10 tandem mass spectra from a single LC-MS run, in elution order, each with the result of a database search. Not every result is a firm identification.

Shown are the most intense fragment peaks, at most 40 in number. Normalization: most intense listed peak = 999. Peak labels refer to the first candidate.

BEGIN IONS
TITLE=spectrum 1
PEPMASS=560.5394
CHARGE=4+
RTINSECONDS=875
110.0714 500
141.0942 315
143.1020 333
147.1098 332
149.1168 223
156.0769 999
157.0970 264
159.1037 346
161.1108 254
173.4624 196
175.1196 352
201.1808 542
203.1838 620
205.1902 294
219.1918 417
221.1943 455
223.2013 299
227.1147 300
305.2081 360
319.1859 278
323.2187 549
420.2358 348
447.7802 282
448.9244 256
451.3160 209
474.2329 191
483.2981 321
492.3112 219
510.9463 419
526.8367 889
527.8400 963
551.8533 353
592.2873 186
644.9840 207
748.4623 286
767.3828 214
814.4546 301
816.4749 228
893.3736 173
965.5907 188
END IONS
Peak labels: no ion series assigned
Match: no peptide assigned

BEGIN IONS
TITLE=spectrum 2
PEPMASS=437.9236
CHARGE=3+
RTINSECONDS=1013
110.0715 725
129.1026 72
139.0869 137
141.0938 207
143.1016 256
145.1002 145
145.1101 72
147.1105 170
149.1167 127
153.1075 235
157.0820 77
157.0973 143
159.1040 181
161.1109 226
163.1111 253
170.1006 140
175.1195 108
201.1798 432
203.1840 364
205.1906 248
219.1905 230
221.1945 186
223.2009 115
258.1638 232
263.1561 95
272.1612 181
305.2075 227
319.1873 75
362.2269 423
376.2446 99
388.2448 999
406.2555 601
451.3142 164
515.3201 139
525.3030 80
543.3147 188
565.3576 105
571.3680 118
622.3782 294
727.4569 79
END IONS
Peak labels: 110.0715 [Imm-H], 263.1561 [b2-H2O^2+], 272.1612 [b2^2+], 305.2075 [whole tag], 406.2555 [b1], 451.3142 [y1], 515.3201 [a2], 525.3030 [b2-H2O], 543.3147 [b2], 565.3576 [y3], 622.3782 [y4]
Match: [iTRAQ8plex]-THFGGGK[iTRAQ8plex] (0.75)

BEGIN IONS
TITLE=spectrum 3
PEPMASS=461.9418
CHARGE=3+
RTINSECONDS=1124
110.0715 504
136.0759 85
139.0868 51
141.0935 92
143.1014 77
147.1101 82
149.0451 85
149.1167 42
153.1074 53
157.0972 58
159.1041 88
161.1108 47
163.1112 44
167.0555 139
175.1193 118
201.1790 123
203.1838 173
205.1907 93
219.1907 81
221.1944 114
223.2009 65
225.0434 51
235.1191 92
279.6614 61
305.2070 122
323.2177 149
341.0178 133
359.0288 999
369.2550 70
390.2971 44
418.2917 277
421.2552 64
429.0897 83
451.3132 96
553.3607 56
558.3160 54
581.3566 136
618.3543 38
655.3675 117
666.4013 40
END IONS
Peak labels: 110.0715 [Imm-H], 136.0759 [Imm-Y], 390.2971 [a1], 418.2917 [b1], 451.3132 [y1], 553.3607 [a2], 581.3566 [b2], 666.4013 [y4]
Match: [iTRAQ8plex]-IYHSGAK[iTRAQ8plex] (0.50)

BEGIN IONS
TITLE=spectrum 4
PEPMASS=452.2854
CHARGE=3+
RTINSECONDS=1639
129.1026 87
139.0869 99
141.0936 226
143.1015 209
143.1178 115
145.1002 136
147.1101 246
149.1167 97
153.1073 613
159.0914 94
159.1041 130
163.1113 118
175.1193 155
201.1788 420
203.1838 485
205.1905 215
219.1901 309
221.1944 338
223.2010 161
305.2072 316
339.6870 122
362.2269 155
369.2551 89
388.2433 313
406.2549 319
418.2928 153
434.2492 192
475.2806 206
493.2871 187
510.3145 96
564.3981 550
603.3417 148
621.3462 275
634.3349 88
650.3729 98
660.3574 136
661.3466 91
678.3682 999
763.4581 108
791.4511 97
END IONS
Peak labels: 406.2549 [b1], 475.2806 [b2-H2O], 493.2871 [b2], 564.3981 [y2], 603.3417 [b3-H2O], 621.3462 [b3], 650.3729 [a4], 660.3574 [b4-H2O], 661.3466 [b4-NH3], 678.3682 [b4], 763.4581 [a5], 791.4511 [b5]
Match: [iTRAQ8plex]-TSQGIIK[iTRAQ8plex] (0.85)

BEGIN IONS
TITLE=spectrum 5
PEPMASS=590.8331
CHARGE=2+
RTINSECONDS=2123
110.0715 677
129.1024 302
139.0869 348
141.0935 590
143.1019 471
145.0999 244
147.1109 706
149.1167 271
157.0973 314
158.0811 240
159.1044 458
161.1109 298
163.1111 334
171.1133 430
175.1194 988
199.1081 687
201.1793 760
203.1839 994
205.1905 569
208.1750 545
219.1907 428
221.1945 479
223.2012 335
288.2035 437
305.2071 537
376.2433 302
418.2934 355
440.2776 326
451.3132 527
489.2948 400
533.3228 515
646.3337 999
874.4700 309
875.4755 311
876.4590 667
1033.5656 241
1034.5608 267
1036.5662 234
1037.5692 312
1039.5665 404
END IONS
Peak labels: 175.1194 [y1], 288.2035 [y2], 418.2934 [b1], 875.4755 [b5-H2O], 876.4590 [b5-NH3]
Match: [iTRAQ8plex]-LSMQELR (0.20) / [iTRAQ8plex]-LSGESNLR via the M+1 peak (0.05) / [iTRAQ8plex]-INETMLR (0.05)

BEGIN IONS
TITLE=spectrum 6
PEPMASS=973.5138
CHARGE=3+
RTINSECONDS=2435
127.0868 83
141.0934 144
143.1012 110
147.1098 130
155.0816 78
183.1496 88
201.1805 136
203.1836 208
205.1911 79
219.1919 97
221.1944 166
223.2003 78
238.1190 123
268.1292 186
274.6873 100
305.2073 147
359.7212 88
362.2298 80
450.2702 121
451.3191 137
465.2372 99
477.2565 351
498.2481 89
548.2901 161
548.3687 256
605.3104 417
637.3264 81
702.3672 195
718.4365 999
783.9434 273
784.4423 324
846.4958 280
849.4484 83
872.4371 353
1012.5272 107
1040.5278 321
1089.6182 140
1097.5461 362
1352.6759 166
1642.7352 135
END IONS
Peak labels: no ion series assigned
Match: unassigned

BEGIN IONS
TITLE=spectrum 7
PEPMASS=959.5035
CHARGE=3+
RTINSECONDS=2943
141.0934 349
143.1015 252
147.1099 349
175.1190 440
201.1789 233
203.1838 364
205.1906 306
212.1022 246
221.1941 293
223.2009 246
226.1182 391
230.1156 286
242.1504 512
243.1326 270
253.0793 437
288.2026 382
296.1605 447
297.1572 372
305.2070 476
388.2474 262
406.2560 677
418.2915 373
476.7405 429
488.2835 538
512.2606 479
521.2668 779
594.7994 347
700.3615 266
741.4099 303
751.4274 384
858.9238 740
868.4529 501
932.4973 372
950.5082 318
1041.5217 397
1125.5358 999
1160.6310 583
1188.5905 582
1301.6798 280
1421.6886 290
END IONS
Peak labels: 175.1190 [y1], 288.2026 [y2], 296.1605 [PPT internal], 297.1572 [PQA internal], 406.2560 [b1], 488.2835 [y4], 700.3615 [y6], 858.9238 [y16^2+], 868.4529 [y8], 932.4973 [b7-H2O], 950.5082 [b7], 1125.5358 [y10], 1421.6886 [y13]
Match: [iTRAQ8plex]-TPTSASTPIPPTPQAPC[Carbamidomethyl]PAPDAEIR (0.90)

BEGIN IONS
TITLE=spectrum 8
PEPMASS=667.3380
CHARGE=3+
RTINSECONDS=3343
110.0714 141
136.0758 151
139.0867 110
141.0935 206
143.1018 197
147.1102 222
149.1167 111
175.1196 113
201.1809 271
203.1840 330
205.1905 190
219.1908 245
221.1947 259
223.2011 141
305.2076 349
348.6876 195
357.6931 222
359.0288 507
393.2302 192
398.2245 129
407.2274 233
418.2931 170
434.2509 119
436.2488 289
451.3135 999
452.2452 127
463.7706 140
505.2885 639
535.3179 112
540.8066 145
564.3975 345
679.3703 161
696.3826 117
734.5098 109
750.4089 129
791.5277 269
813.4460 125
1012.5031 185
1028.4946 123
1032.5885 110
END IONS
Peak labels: 436.2488 [b1], 451.3135 [y1], 535.3179 [b2], 679.3703 [b4], 750.4089 [b5], 1012.5031 [b7]
Match: [iTRAQ8plex]-MVGSAFDFENM[Oxidation]K[iTRAQ8plex] (0.85)

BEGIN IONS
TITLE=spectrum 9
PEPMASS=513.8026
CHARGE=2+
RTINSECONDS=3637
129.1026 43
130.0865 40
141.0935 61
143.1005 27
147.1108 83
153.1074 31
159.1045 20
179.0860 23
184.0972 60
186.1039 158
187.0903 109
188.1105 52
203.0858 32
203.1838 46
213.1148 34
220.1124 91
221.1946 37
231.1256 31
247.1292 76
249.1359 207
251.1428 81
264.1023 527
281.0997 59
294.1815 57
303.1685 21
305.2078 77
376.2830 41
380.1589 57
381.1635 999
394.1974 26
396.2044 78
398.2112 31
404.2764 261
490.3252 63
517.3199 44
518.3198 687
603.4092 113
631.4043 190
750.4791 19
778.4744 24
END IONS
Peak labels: no ion series assigned
Match: no confident match

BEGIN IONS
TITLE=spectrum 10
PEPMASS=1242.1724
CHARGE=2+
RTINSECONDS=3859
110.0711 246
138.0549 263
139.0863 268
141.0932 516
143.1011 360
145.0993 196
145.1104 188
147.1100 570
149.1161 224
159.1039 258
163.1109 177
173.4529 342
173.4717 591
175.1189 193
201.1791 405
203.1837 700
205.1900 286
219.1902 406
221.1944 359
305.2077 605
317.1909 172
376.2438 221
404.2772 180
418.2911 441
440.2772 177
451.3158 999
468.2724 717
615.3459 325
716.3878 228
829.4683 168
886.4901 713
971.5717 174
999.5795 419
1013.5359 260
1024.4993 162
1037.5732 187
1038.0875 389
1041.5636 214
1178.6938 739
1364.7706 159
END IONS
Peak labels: 440.2772 [a1], 451.3158 [y1], 468.2724 [b1], 615.3459 [b2], 716.3878 [b3], 829.4683 [b4], 886.4901 [b5], 999.5795 [b6], 1041.5636 [y6]
Match: [iTRAQ8plex]-YFTLGLPTGSTPLGC[Carbamidomethyl]YK[iTRAQ8plex] (0.95)

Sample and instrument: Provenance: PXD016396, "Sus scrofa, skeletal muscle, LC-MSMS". The sample material stems from Sus scrofa domesticus. Recorded for this sample: run type: fraction series; strain: Duroc x Landrace x Large White crossbred; material: longissimus dorsi skeletal muscle; multiplexed diets: control (1.31% lysine), lysine deficiency (0.83% lysine), lysine rescue, pooled reference; fraction: 14. Peptides were generated by digestion with trypsin. Instrument: Orbitrap Fusion (fragmentation by HCD).